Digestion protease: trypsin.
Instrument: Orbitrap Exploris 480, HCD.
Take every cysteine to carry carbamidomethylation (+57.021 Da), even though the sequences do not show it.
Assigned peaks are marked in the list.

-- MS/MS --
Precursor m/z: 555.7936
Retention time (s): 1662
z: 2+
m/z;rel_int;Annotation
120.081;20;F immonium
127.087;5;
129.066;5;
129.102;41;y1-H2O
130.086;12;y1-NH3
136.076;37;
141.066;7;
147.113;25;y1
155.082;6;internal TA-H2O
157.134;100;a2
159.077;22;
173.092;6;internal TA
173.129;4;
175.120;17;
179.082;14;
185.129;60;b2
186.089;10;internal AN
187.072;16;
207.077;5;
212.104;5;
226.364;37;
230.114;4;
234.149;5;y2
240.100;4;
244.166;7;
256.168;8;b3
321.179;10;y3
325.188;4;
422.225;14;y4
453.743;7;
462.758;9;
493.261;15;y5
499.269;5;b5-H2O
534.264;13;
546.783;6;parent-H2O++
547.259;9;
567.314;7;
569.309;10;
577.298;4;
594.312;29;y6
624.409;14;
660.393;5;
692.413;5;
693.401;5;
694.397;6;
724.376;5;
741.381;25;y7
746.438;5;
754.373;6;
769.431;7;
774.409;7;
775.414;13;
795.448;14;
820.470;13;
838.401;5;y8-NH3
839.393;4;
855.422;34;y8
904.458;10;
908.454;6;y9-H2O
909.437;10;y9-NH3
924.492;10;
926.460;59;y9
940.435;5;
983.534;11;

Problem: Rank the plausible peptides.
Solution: ALANFTATSSK, 0.99